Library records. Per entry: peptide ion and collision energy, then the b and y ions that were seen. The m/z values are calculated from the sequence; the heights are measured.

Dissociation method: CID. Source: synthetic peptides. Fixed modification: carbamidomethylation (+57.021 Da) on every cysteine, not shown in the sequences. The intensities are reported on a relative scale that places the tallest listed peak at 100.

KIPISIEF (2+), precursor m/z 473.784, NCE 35
166.086 -> 26 (y1)
242.186 -> 41 (b2)
295.129 -> 12 (y2)
391.245 -> 17 (b7^2+)
408.213 -> 3 (y3)
452.323 -> 17 (b4)
495.245 -> 11 (y4)
539.355 -> 4 (b5)
652.439 -> 20 (b6)
705.382 -> 100 (y6)
781.482 -> 53 (b7)

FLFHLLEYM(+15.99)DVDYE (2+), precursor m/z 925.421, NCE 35
311.124 -> 14 (y2)
408.228 -> 3 (b3)
426.151 -> 15 (y3)
525.219 -> 5 (y4)
545.287 -> 2 (b4)
605.802 -> 2 (b9^2+)
640.246 -> 16 (y5)
658.371 -> 6 (b5)
663.315 -> 10 (b10^2+)
712.850 -> 15 (b11^2+)
721.811 -> 8 (y11^2+)
770.363 -> 59 (b12^2+)
771.455 -> 41 (b6)
787.281 -> 22 (y6)
795.345 -> 22 (y12^2+)
851.887 -> 100 (y13^2+)
900.498 -> 43 (b7)
950.345 -> 27 (y7)
1063.561 -> 33 (b8)
1079.387 -> 14 (y8)
1192.471 -> 4 (y9)
1210.597 -> 24 (b9)
1305.556 -> 1 (y10)
1325.623 -> 9 (b10)
1424.692 -> 58 (b11)
1442.614 -> 2 (y11)
1539.719 -> 33 (b12)
1589.683 -> 2 (y12)
1702.767 -> 1 (y13)

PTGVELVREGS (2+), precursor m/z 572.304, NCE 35
199.108 -> 15 (b2)
256.129 -> 14 (b3)
274.145 -> 4 (y5^2+)
292.114 -> 3 (y3)
355.198 -> 28 (b4)
395.209 -> 4 (y7^2+)
426.751 -> 10 (b8^2+)
444.743 -> 2 (y8^2+)
448.215 -> 61 (y4)
473.254 -> 11 (y9^2+)
484.240 -> 34 (b5)
491.272 -> 28 (b9^2+)
519.783 -> 30 (b10^2+)
523.777 -> 31 (y10^2+)
547.283 -> 50 (y5)
597.324 -> 22 (b6)
660.367 -> 49 (y6)
696.393 -> 39 (b7)
789.410 -> 100 (y7)
852.494 -> 16 (b8)
888.479 -> 13 (y8)
945.500 -> 91 (y9)
981.536 -> 2 (b9)
1038.558 -> 6 (b10)
1046.548 -> 24 (y10)

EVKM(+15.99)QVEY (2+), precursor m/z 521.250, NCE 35
182.081 -> 100 (y1)
229.118 -> 12 (b2)
311.124 -> 53 (y2)
357.213 -> 27 (b3)
366.191 -> 3 (b6^2+)
407.194 -> 23 (y6^2+)
410.192 -> 15 (y3)
430.713 -> 67 (b7^2+)
456.728 -> 12 (y7^2+)
504.249 -> 72 (b4)
538.251 -> 3 (y4)
632.307 -> 13 (b5)
685.286 -> 7 (y5)
731.376 -> 37 (b6)
813.381 -> 33 (y6)
860.418 -> 32 (b7)
912.450 -> 2 (y7)

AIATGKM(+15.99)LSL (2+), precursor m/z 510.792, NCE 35
185.128 -> 23 (b2)
219.134 -> 19 (y2)
256.166 -> 14 (b3)
332.218 -> 7 (y3)
345.186 -> 9 (b7^2+)
357.213 -> 14 (b4)
383.212 -> 9 (y7^2+)
401.728 -> 5 (b8^2+)
414.235 -> 7 (b5)
418.731 -> 51 (y8^2+)
445.244 -> 100 (b9^2+)
475.273 -> 9 (y9^2+)
479.253 -> 26 (y4)
607.348 -> 12 (y5)
664.370 -> 35 (y6)
689.365 -> 5 (b7)
765.417 -> 33 (y7)
802.449 -> 37 (b8)
836.455 -> 63 (y8)
889.481 -> 26 (b9)

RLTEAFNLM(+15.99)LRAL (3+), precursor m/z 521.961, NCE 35
203.139 -> 11 (y2)
286.164 -> 2 (b5^2+)
310.183 -> 15 (y5^2+)
359.240 -> 37 (y3)
366.725 -> 56 (y6^2+)
371.240 -> 3 (b3)
416.719 -> 22 (b7^2+)
423.747 -> 20 (y7^2+)
472.324 -> 95 (y4)
473.261 -> 100 (b8^2+)
497.281 -> 14 (y8^2+)
500.283 -> 70 (b4)
532.800 -> 6 (y9^2+)
546.779 -> 46 (b9^2+)
571.320 -> 16 (b5)
597.321 -> 2 (y10^2+)
603.321 -> 22 (b10^2+)
619.360 -> 74 (y5)
647.845 -> 2 (y11^2+)
681.372 -> 75 (b11^2+)
704.387 -> 2 (y12^2+)
716.890 -> 82 (b12^2+)
718.388 -> 33 (b6)
732.444 -> 24 (y6)
832.431 -> 26 (b7)
846.487 -> 5 (y7)
945.515 -> 10 (b8)

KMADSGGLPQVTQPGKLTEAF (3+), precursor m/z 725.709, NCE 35
237.123 -> 4 (y2)
366.166 -> 3 (y3)
429.213 -> 1 (b9^2+)
431.737 -> 13 (y8^2+)
446.207 -> 3 (b4)
467.214 -> 3 (y4)
493.242 -> 4 (b10^2+)
495.766 -> 3 (y9^2+)
533.239 -> 3 (b5)
542.776 -> 21 (b11^2+)
546.290 -> 6 (y10^2+)
580.298 -> 5 (y5)
590.260 -> 4 (b6)
593.300 -> 18 (b12^2+)
595.824 -> 5 (y11^2+)
647.282 -> 26 (b7)
657.330 -> 100 (b13^2+)
659.854 -> 6 (y12^2+)
705.856 -> 10 (b14^2+)
708.393 -> 34 (y6)
760.366 -> 20 (b8)
765.414 -> 3 (y7)
793.433 -> 1 (y15^2+)
798.414 -> 6 (b16^2+)
821.944 -> 2 (y16^2+)
854.956 -> 19 (b17^2+)
857.419 -> 3 (b9)
862.467 -> 97 (y8)
865.460 -> 3 (y17^2+)
905.480 -> 26 (b18^2+)
922.973 -> 4 (y18^2+)
958.492 -> 5 (y19^2+)
970.001 -> 94 (b19^2+)
985.477 -> 5 (b10)
990.525 -> 8 (y9)
1005.520 -> 97 (b20^2+)
1024.012 -> 8 (y20^2+)
1084.546 -> 7 (b11)
1091.573 -> 7 (y10)
1185.593 -> 4 (b12)
1313.652 -> 6 (b13)

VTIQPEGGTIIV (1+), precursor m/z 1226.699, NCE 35
442.266 -> 3 (b4)
668.361 -> 19 (b6)
725.383 -> 3 (b7)
782.404 -> 8 (b8)
785.440 -> 75 (y8)
883.452 -> 16 (b9)
913.499 -> 19 (y9)
996.536 -> 100 (b10)
1026.583 -> 8 (y10)
1109.620 -> 91 (b11)

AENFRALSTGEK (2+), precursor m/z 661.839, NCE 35
201.087 -> 2 (b2)
276.155 -> 4 (y2)
315.130 -> 4 (b3)
333.177 -> 15 (y3)
431.243 -> 1 (y8^2+)
434.225 -> 24 (y4)
462.198 -> 2 (b4)
495.754 -> 1 (b9^2+)
504.777 -> 9 (y9^2+)
521.257 -> 38 (y5)
524.265 -> 1 (b10^2+)
561.799 -> 100 (y10^2+)
618.299 -> 20 (b5)
626.320 -> 6 (y11^2+)
634.341 -> 14 (y6)
689.337 -> 10 (b6)
705.378 -> 17 (y7)
802.421 -> 50 (b7)
861.479 -> 9 (y8)
889.453 -> 23 (b8)
990.500 -> 20 (b9)
1008.547 -> 4 (y9)
1047.522 -> 19 (b10)
1122.590 -> 6 (y10)
1176.564 -> 59 (b11)

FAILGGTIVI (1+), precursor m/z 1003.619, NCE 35
332.197 -> 1 (b3)
344.254 -> 3 (y3)
445.302 -> 4 (y4)
502.324 -> 3 (y5)
559.345 -> 8 (y6)
660.372 -> 22 (b7)
672.429 -> 14 (y7)
773.456 -> 45 (b8)
785.513 -> 8 (y8)
856.550 -> 1 (y9)
872.524 -> 100 (b9)